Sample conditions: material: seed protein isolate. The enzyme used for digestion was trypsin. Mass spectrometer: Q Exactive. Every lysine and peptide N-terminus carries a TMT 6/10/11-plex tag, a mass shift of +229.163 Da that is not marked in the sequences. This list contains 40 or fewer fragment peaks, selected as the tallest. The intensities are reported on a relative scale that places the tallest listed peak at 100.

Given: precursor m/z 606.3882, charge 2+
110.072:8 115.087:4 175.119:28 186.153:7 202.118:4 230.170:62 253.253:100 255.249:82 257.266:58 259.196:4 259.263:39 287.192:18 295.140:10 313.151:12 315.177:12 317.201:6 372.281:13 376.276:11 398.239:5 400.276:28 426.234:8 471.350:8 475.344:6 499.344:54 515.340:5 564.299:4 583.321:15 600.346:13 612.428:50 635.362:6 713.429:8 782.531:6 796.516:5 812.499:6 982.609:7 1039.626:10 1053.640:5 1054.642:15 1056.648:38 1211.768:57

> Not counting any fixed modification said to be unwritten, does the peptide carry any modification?
No, none to report.

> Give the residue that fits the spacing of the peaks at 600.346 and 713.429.
Between the peaks lies a gap of 113.083, matching leucine or isoleucine (L/I), for which the residue mass is 113.084.

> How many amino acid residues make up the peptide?
Length: 9 residues.

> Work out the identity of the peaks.
175.12,y1 +R
600.35,y5
713.43,y6 +L
812.50,y7 +V
287.19,b1 +G
400.28,b2 +L
499.34,b3 +V
612.43,b4 +L
796.52,b6 +PS
583.32,y5-NH3
398.24,y7-NH3^2+
259.20,a1
372.28,a2
471.35,a3
1211.77,parent
295.14,internal PSQ-H2O
313.15,internal PSQ
426.23,internal LPSQ
230.17,whole tag

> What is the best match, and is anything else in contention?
{"GLVLPSQIR": "99%"}

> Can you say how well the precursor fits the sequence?
Expected m/z 606.3873; deviation +1.5 ppm.

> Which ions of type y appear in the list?
y1, y5, y6 and y7.